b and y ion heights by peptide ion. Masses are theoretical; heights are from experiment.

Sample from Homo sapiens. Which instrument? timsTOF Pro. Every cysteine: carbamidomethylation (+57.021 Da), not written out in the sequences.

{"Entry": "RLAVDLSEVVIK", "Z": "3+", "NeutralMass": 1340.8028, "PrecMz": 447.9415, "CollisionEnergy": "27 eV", "mz": [270.192,341.230,359.265,440.298,458.334,501.298,555.325,587.376,668.409,674.408,755.441,787.492,884.484], "rel": [28,39,41,23,22,17,100,32,44,25,17,19,13], "annotation": ["b2","b3","y3","b4","y4","y9^2","b5","y5","b6","y6","b7","y7","b8"]}

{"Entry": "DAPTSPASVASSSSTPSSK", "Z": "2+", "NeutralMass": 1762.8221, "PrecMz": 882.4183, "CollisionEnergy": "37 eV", "mz": [385.172,418.230,472.204,519.277,606.309,640.294,693.341,727.326,780.373,826.394,867.405,938.443,984.463,1195.580,1292.633,1480.713], "rel": [72,100,77,81,59,88,82,77,61,88,66,13,81,61,94,64], "annotation": ["b4","y4","b5","y5","y6","b7","y7","b8","y8","b9","y9","y10","b11","y13","y14","y16"]}

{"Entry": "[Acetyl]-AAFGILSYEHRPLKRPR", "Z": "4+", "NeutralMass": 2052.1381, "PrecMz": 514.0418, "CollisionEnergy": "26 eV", "mz": [332.160,383.756,530.336,594.857,669.452,676.389,719.905,749.396,766.505,776.447,832.989,861.500], "rel": [84,85,70,82,88,34,82,73,50,100,92,88], "annotation": ["b3","y6^2","y8^2","y9^2","y5","y10^2","y11^2","b13^2","y6","y12^2","y13^2","y14^2"]}

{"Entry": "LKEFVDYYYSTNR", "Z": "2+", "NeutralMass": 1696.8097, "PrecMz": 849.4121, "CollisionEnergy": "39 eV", "mz": [242.186,371.229,390.210,477.242,518.297,617.366,640.305,803.368,966.432,1058.519,1081.458,1221.583,1327.595], "rel": [100,99,60,79,51,31,33,44,38,38,30,39,14], "annotation": ["b2","b3","y3","y4","b4","b5","y5","y6","y7","b8","y8","b9","y10"]}

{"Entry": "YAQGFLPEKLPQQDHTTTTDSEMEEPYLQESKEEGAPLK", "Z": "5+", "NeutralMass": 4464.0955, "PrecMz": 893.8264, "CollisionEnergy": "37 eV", "mz": [235.108,357.250,420.188,485.308,544.285,567.256,664.856,680.340,743.393,746.388,794.914,859.436,871.488,906.436,923.957,989.477,1028.510,1097.515,1215.622,1244.585,1310.105,1374.626], "rel": [31,64,26,64,56,14,40,23,40,58,100,62,34,22,95,64,58,41,29,36,30,40], "annotation": ["b2","y3","b4","y5","y10^2","b5","y12^2","b6","y7","y13^2","y14^2","y15^2","y8","b8","y16^2","y17^2","b18^2","y19^2","y11","b22^2","b23^2","b24^2"]}

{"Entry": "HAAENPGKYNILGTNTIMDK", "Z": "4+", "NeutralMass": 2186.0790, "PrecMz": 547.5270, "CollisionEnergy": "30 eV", "mz": [209.103,262.117,262.140,280.140,339.154,361.181,393.180,403.201,409.183,484.733,506.264,523.226,541.754,598.296,607.312,620.279,654.838,677.300,721.355,790.894,805.395,822.403,879.424,992.508,1105.592], "rel": [65,8,100,36,55,33,36,34,38,71,40,22,42,45,36,27,32,41,33,35,43,41,27,23,12], "annotation": ["b2","b5^2","y2","b3","b7^2","y6^2","y3","b8^2","b4","b9^2","y4","b5","b10^2","b11^2","y5","b6","b12^2","b7","y6","b15^2","b8","y7","y8","y9","y10"]}

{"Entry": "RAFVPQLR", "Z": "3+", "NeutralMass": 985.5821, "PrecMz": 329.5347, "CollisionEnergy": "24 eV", "mz": [257.161,288.203,375.214,416.262,474.282,513.314], "rel": [9,48,53,71,92,100], "annotation": ["y4^2","y2","b3","y3","b4","y4"]}

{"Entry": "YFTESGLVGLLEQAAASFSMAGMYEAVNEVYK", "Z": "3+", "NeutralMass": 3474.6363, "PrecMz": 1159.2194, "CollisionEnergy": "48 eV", "mz": [652.330,822.436,954.457,1067.541,1245.582,1504.681], "rel": [66,100,81,71,45,79], "annotation": ["y5","y7","b9","b10","y10","y13"]}

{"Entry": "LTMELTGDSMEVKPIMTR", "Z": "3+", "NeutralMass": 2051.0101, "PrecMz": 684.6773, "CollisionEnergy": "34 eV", "mz": [309.176,407.207,475.222,520.291,552.799,588.306,596.315,617.344,682.339,732.863,745.439,789.405,823.412,844.507,853.926,861.402,919.446,948.434,973.550,1104.590,1191.622,1306.649,1464.719], "rel": [33,35,29,37,34,33,23,100,27,87,58,46,8,8,30,19,53,3,16,11,24,17,14], "annotation": ["y5^2","y3","b4","y4","y9^2","b5","y10^2","y5","y12^2","y13^2","y6","y14^2","b15^2","y7","y15^2","b8","y16^2","b9","y8","y9","y10","y11","y13"]}

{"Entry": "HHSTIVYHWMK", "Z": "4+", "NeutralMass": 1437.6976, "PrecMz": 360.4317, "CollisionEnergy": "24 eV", "mz": [275.125,278.153,362.157,382.681,463.205,464.233,539.281,576.289,601.292,675.357,764.355], "rel": [57,38,34,75,55,100,47,26,37,38,66], "annotation": ["b2","y2","b3","y5^2","b4","y3","y8^2","b5","y4","b6","y5"]}